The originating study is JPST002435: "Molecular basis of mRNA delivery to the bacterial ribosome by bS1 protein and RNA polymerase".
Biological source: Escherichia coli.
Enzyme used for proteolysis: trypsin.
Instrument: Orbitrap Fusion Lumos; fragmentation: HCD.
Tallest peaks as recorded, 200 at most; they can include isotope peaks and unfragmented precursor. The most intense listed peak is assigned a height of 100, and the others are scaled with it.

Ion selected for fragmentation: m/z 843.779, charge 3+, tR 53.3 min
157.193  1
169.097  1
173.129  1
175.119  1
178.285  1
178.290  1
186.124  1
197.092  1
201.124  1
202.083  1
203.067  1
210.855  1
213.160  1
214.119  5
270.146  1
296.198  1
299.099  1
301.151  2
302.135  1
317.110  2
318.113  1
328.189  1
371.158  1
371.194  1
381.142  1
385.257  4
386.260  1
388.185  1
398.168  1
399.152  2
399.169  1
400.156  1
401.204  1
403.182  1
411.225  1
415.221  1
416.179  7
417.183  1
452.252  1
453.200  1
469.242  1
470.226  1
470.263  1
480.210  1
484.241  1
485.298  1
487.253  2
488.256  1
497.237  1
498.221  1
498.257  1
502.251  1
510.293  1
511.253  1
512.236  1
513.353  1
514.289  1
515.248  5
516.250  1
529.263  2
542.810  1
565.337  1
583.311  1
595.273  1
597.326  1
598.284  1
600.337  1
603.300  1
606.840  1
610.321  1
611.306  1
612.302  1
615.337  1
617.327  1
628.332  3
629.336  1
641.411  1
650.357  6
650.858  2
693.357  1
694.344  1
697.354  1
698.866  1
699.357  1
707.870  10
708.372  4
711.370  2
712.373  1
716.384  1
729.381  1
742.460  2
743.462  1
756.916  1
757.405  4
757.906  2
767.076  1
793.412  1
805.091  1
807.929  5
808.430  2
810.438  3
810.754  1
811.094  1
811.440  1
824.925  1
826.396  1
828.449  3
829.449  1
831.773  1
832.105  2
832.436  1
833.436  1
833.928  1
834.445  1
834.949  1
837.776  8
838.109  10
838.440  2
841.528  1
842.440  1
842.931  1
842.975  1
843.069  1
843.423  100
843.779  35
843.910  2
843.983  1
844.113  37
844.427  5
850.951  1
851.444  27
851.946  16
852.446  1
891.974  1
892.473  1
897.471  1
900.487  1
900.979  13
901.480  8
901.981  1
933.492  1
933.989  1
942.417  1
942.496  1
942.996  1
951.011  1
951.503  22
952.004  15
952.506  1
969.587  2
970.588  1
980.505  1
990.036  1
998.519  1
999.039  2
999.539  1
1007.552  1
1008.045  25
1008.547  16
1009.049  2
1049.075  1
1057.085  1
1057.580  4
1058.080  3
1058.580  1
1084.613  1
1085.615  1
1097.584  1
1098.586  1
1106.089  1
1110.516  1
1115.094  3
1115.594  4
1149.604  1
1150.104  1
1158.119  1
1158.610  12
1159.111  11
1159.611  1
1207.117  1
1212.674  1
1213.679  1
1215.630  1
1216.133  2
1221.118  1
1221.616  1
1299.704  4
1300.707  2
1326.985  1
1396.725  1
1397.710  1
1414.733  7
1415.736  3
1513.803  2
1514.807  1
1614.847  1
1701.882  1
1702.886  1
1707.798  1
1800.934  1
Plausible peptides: {"VNSDVLTVSTVN(deam)SQDQVTQKPLR": "99%"}
PTMs: deamidation on N12; Chemical formula: C106H181N31O40; Explained intensity: 74%; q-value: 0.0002; Taxon: Escherichia coli; Order not fixed by the main ion series: P21-L22
Peak labels:
m/z 175.119: y1
m/z 385.257: y3
m/z 513.353: y4
m/z 641.411: y5
m/z 742.460: y6
m/z 841.528: y7
m/z 969.587: y8
m/z 485.298: y8++
m/z 1084.613: y9
m/z 542.810: y9++
m/z 1212.674: y10
m/z 606.840: y10++
m/z 1299.704: y11
m/z 650.357: y11++
m/z 1414.733: y12
m/z 707.870: y12++
m/z 1513.803: y13
m/z 757.405: y13++
m/z 1614.847: y14
m/z 807.929: y14++
m/z 1701.882: y15
m/z 851.444: y15++
m/z 900.979: y16++
m/z 951.503: y17++
m/z 1008.045: y18++
m/z 1057.580: y19++
m/z 1115.094: y20++
m/z 1158.610: y21++
m/z 1215.630: y22++
m/z 810.754: y22+++
m/z 214.119: b2
m/z 301.151: b3
m/z 416.179: b4
m/z 515.248: b5
m/z 628.332: b6
m/z 729.381: b7
m/z 828.449: b8
m/z 1396.725: y12-H2O
m/z 1397.710: y12-NH3
m/z 698.866: y12-H2O++
m/z 699.357: y12-NH3++
m/z 891.974: y16-H2O++
m/z 942.496: y17-H2O++
m/z 999.039: y18-H2O++
m/z 1049.075: y19-NH3++
m/z 1106.089: y20-H2O++
m/z 1149.604: y21-H2O++
m/z 1207.117: y22-NH3++
m/z 197.092: b2-NH3
m/z 398.168: b4-H2O
m/z 399.152: b4-NH3
m/z 497.237: b5-H2O
m/z 498.221: b5-NH3
m/z 610.321: b6-H2O
m/z 611.306: b6-NH3
m/z 711.370: b7-H2O
m/z 810.438: b8-H2O
m/z 897.471: b9-H2O
m/z 998.519: b10-H2O
m/z 1097.584: b11-H2O
m/z 186.124: a2
m/z 388.185: a4
m/z 487.253: a5
m/z 600.337: a6
m/z 837.776: prec-H2O+++
m/z 843.779: prec+++
m/z 173.129: internal-TV-CO
m/z 201.124: internal-TV
m/z 202.083: internal-NS
m/z 203.067: internal-SD
m/z 213.160: internal-VL
m/z 299.099: internal-NSD-H2O
m/z 302.135: internal-SDV
m/z 317.110: internal-NSD
m/z 328.189: internal-DVL
m/z 403.182: internal-STVN(deam)
m/z 415.221: internal-SDVL
m/z 318.113: internal-NSD isotope
m/z 386.260: y3 isotope
m/z 399.169: b4-H2O isotope
m/z 400.156: b4-NH3 isotope
m/z 417.183: b4 isotope
m/z 488.256: a5 isotope
m/z 516.250: b5 isotope
m/z 629.336: b6 isotope
m/z 650.858: y11++ isotope
m/z 708.372: y12++ isotope
m/z 712.373: b7-H2O isotope
m/z 743.462: y6 isotope
m/z 757.906: y13++ isotope
m/z 808.430: y14++ isotope
m/z 811.094: y22+++ isotope
m/z 811.440: b8-H2O isotope
m/z 829.449: b8 isotope
m/z 838.109: prec-H2O+++ isotope
m/z 838.440: prec-H2O+++ 2nd isotope
m/z 844.113: prec+++ isotope
m/z 851.946: y15++ isotope
m/z 852.446: y15++ 2nd isotope
m/z 892.473: y16-H2O++ isotope
m/z 901.480: y16++ isotope
m/z 901.981: y16++ 2nd isotope
m/z 942.996: y17-H2O++ isotope
m/z 952.004: y17++ isotope
m/z 952.506: y17++ 2nd isotope
m/z 970.588: y8 isotope
m/z 999.539: y18-H2O++ isotope
m/z 1008.547: y18++ isotope
m/z 1009.049: y18++ 2nd isotope
m/z 1058.080: y19++ isotope
m/z 1058.580: y19++ 2nd isotope
m/z 1085.615: y9 isotope
m/z 1098.586: b11-H2O isotope
m/z 1115.594: y20++ isotope
m/z 1150.104: y21-H2O++ isotope
m/z 1159.111: y21++ isotope
m/z 1159.611: y21++ 2nd isotope
m/z 1213.679: y10 isotope
m/z 1216.133: y22++ isotope
m/z 1300.707: y11 isotope
m/z 1415.736: y12 isotope
m/z 1514.807: y13 isotope
m/z 1702.886: y15 isotope